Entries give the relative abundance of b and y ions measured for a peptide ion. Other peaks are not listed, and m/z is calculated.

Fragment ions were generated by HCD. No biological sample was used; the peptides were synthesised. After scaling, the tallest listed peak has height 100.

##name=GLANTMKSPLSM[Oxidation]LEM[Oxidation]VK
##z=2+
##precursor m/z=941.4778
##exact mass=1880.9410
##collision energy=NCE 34
m/z	I	Annotation
457.241	100.0	b5
588.281	86.9	b6
356.193	80.2	b4
1294.675	73.2	y11
147.113	21.0	y1
1425.715	19.7	y12
242.150	18.0	b3
1100.577	14.6	b11
171.113	12.9	b2
803.408	12.1	b8
$$$$

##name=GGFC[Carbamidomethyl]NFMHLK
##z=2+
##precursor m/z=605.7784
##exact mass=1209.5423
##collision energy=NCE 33
m/z	I	Annotation
949.438	100.0	y7
789.408	83.3	y6
397.256	68.8	y3
675.365	46.9	y5
528.296	44.7	y4
260.197	39.8	y2
147.113	38.2	y1
475.223	30.2	y7^2+
262.119	26.4	b3
422.149	26.0	b4
548.757	14.2	y8^2+
951.360	12.6	b8
1096.507	6.6	y8
577.268	6.3	y9^2+
1064.444	5.8	b9
683.261	3.7	b6
115.050	3.5	b2
814.301	3.1	b7
$$$$

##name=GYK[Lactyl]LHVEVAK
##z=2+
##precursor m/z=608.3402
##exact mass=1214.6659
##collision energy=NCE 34
m/z	I	Annotation
421.208	100.0	b3
682.388	88.9	y6
795.472	79.4	y7
147.113	67.4	y1
218.150	61.0	y2
899.462	59.0	b7
995.588	44.4	y8
545.329	37.5	y5
498.298	37.2	y8^2+
446.261	35.2	y4
998.531	34.6	b8
671.351	30.0	b5
770.420	27.5	b6
317.218	21.1	y3
1069.568	18.8	b9
221.092	13.7	b2
579.830	9.2	y9^2+
341.698	8.4	y6^2+
534.292	6.9	b4
450.235	5.5	b7^2+
398.240	3.8	y7^2+
336.179	1.6	b5^2+
$$$$

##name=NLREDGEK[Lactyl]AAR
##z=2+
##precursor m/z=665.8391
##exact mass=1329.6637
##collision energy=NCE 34
m/z	I	Annotation
703.373	100.0	y6
175.119	78.5	y1
628.305	64.7	b5
947.443	50.7	y8
814.369	41.0	b7
517.309	40.9	y4
818.400	30.9	y7
1156.559	28.1	b10
1014.485	26.9	b8
1085.522	26.5	b9
228.134	16.0	b2
384.235	13.5	b3
507.746	12.6	b8^2+
608.818	10.2	y10^2+
246.156	9.5	y2
513.278	7.3	b4
552.276	7.0	y9^2+
317.193	6.4	y3
685.326	5.6	b6
543.265	4.8	b9^2+
$$$$

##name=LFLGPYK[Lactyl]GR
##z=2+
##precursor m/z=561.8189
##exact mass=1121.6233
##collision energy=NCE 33
m/z	I	Annotation
749.394	100.0	y6
862.478	75.7	y7
261.160	48.9	b2
692.373	41.4	y5
346.690	30.1	y5^2+
375.201	12.3	y6^2+
1009.547	10.7	y8
595.320	8.7	y4
432.257	7.2	y3
175.119	7.1	y1
232.140	4.7	y2
431.743	2.7	y7^2+
374.244	1.4	b3
431.265	1.2	b4
505.277	1.2	y8^2+
$$$$

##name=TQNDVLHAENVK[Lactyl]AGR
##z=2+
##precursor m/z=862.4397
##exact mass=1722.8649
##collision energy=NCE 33
m/z	I	Annotation
1053.544	100.0	y9
916.485	75.3	y8
845.448	55.6	y7
1166.628	55.6	y10
230.114	40.3	b2
459.183	31.4	b4
175.119	25.2	y1
1494.766	18.4	y13
527.275	16.9	y9^2+
808.395	14.0	b7
503.294	13.5	y4
232.140	12.4	y2
716.405	11.8	y6
558.252	11.3	b5
747.887	11.1	y13^2+
303.178	10.3	y3
1265.696	9.8	y11
690.865	9.4	y12^2+
1380.723	8.3	y12
$$$$